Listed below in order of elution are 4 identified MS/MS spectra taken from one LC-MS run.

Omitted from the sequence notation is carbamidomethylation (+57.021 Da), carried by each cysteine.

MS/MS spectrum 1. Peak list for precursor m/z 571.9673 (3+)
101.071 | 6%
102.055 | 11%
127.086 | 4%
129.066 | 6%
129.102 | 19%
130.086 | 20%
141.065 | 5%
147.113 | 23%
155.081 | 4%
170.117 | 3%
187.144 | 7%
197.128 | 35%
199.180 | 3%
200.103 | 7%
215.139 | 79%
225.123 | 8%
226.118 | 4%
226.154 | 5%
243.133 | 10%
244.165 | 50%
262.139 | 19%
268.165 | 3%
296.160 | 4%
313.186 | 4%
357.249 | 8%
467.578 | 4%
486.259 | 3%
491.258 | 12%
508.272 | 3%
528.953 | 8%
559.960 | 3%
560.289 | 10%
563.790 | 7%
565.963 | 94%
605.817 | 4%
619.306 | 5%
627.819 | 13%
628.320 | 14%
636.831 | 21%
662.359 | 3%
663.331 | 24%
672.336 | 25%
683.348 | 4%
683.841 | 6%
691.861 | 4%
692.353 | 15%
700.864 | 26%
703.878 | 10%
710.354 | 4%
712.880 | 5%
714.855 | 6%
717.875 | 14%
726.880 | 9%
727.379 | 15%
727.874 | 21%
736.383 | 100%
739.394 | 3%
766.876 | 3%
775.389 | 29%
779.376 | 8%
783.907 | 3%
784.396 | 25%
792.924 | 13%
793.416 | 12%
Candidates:
  ELAQEQARRLQEDK, probability 99%
Calculated monoisotopic mass: 1712.8806 Da
From protein: Plectin (PLEC, Q15149)
Position in protein: 2474-2487
Order not shown by the fragments: E5-Q11
Assigned peaks:
m/z 147.113: y1 +K
m/z 262.139: y2 +D
m/z 636.831: y10^2
m/z 700.864: y11^2 +Q
m/z 467.578: y11^3
m/z 736.383: y12^2 +A
m/z 491.258: y12^3
m/z 792.924: y13^2 +L
m/z 528.953: y13^3
m/z 243.133: b2 +EL
m/z 662.359: b11^2
m/z 726.880: b12^2 +E
m/z 784.396: b13^2 +D
m/z 129.102: y1-H2O
m/z 130.086: y1-NH3
m/z 628.320: y10-NH3^2
m/z 691.861: y11-H2O^2
m/z 692.353: y11-NH3^2
m/z 727.379: y12-H2O^2
m/z 727.874: y12-NH3^2
m/z 225.123: b2-H2O
m/z 296.160: b3-H2O
m/z 717.875: b12-H2O^2
m/z 775.389: b13-H2O^2
m/z 102.055: a1
m/z 215.139: a2
m/z 565.963: precursor-H2O^3
m/z 200.103: int. AQ
m/z 313.186: int. LAQ
m/z 101.071: imm. Q

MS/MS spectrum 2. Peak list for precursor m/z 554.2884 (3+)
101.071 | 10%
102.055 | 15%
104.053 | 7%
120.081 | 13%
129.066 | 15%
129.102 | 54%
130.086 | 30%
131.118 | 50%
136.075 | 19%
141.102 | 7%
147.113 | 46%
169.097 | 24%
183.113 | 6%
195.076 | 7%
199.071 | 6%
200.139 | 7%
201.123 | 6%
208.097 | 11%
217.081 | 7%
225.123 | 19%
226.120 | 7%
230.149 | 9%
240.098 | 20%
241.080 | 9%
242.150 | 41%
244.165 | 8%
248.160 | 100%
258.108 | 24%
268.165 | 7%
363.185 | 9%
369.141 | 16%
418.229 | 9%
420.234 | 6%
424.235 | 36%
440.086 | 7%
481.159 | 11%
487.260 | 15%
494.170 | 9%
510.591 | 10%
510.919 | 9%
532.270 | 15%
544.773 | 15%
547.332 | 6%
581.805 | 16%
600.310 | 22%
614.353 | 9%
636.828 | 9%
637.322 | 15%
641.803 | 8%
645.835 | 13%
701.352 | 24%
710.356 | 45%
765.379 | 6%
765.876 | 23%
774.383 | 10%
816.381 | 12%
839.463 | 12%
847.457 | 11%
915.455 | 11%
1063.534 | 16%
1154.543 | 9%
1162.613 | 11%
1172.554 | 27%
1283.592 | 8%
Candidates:
  LQEQVTDLRSQN[+0.9840]TK, probability 98%
Calculated monoisotopic mass: 1659.8428 Da
From protein: Nucleoprotein TPR (TPR, P12270)
Position in protein: 700-713
Order not shown by the fragments: T6-D7, L8-Q11
Assigned peaks:
m/z 147.113: y1 +K
m/z 248.160: y2 +T
m/z 363.185: y3 +N[+0.9840]
m/z 847.457: y7
m/z 424.235: y7^2
m/z 1063.534: y9 +TD
m/z 532.270: y9^2
m/z 1162.613: y10 +V
m/z 581.805: y10^2
m/z 645.835: y11^2 +Q
m/z 710.356: y12^2 +E
m/z 774.383: y13^2 +Q
m/z 242.150: b2 +LQ
m/z 129.102: y1-H2O
m/z 130.086: y1-NH3
m/z 230.149: y2-H2O
m/z 636.828: y11-H2O^2
m/z 637.322: y11-NH3^2
m/z 701.352: y12-H2O^2
m/z 765.379: y13-H2O^2
m/z 765.876: y13-NH3^2
m/z 225.123: b2-NH3
m/z 183.113: int. VT-H2O
m/z 199.071: int. TD-H2O
m/z 201.123: int. VT
m/z 217.081: int. TD
m/z 240.098: int. QE-H2O
m/z 258.108: int. QE
m/z 101.071: imm. Q
m/z 102.055: imm. E

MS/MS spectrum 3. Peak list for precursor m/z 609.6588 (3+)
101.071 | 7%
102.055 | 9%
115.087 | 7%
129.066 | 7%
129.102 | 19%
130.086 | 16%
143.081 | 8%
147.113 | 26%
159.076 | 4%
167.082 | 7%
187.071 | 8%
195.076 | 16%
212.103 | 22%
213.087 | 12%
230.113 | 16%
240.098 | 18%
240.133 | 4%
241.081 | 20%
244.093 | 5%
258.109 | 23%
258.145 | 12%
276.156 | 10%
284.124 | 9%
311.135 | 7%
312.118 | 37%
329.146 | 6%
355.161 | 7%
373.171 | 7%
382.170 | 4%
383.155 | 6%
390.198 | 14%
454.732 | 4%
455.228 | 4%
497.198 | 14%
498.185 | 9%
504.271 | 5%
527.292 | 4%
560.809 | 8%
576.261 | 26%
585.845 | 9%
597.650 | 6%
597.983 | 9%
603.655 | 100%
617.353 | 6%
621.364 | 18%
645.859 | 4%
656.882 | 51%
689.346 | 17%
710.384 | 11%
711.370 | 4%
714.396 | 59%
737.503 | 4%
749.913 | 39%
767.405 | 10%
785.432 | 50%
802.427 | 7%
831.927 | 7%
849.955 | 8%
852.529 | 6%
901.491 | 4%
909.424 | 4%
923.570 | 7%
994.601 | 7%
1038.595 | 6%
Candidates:
  QEAADAALRVLIGENEK, probability 99%
Calculated monoisotopic mass: 1825.9534 Da
From protein: Double-stranded RNA-specific adenosine deaminase (ADAR, P55265)
Position in protein: 782-798
Order not shown by the fragments: L8-R9, G13-E14
Assigned peaks:
m/z 147.113: y1 +K
m/z 276.156: y2 +E
m/z 390.198: y3 +N
m/z 576.261: y5 +GE
m/z 689.346: y6 +I
m/z 802.427: y7 +L
m/z 901.491: y8 +V
m/z 585.845: y10^2 +LR
m/z 621.364: y11^2 +A
m/z 656.882: y12^2 +A
m/z 714.396: y13^2 +D
m/z 749.913: y14^2 +A
m/z 785.432: y15^2 +A
m/z 849.955: y16^2 +E
m/z 258.109: b2 +QE
m/z 329.146: b3 +A
m/z 129.102: y1-H2O
m/z 130.086: y1-NH3
m/z 258.145: y2-H2O
m/z 373.171: y3-NH3
m/z 240.098: b2-H2O
m/z 241.081: b2-NH3
m/z 311.135: b3-H2O
m/z 312.118: b3-NH3
m/z 382.170: b4-H2O
m/z 383.155: b4-NH3
m/z 497.198: b5-H2O
m/z 498.185: b5-NH3
m/z 454.732: b9-H2O^2
m/z 455.228: b9-NH3^2
m/z 504.271: b10-H2O^2
m/z 560.809: b11-H2O^2
m/z 617.353: b12-H2O^2
m/z 645.859: b13-H2O^2
m/z 710.384: b14-H2O^2
m/z 767.405: b15-H2O^2
m/z 831.927: b16-H2O^2
m/z 101.071: a1
m/z 230.113: a2
m/z 603.655: precursor-H2O^3
m/z 115.087: int. AA-CO
m/z 143.081: int. AA
m/z 159.076: int. AD-CO
m/z 187.071: int. AD
m/z 244.093: int. EN
m/z 102.055: imm. E

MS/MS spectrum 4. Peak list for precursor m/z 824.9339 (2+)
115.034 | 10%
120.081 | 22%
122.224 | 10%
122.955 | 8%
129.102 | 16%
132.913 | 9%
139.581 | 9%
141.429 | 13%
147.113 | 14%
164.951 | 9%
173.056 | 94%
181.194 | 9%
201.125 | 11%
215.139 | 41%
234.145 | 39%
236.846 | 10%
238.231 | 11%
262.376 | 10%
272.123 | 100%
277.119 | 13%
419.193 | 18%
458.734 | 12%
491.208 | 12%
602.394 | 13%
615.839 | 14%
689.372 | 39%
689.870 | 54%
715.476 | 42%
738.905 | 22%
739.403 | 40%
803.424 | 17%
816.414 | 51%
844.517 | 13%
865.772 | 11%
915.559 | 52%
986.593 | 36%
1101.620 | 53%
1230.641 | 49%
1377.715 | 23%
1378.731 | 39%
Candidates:
  [+43.0058]-EVFEDAAEIRLVSK, probability 99%
Calculated monoisotopic mass: 1647.8468 Da
From protein: Nucleolin (NCL, P19338)
Position in protein: 411-424
Order not shown by the fragments: R10-V12
Assigned peaks:
m/z 147.113: y1 +K
m/z 234.145: y2 +S
m/z 602.394: y5 +RLV
m/z 715.476: y6 +I
m/z 844.517: y7 +E
m/z 915.559: y8 +A
m/z 986.593: y9 +A
m/z 1101.620: y10 +D
m/z 615.839: y11^2 +E
m/z 1377.715: y12 +F
m/z 689.372: y12^2
m/z 738.905: y13^2 +V
m/z 173.056: b1 +[+43.0058]-E
m/z 272.123: b2 +V
m/z 419.193: b3 +F
m/z 129.102: y1-H2O
m/z 816.414: precursor-NH3^2
m/z 277.119: int. FE
m/z 491.208: int. VFED
m/z 120.081: imm. F
m/z 689.870: y12^2+i

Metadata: Sample origin: Homo sapiens. Proteins were digested with trypsin. Fragmentation method: HCD.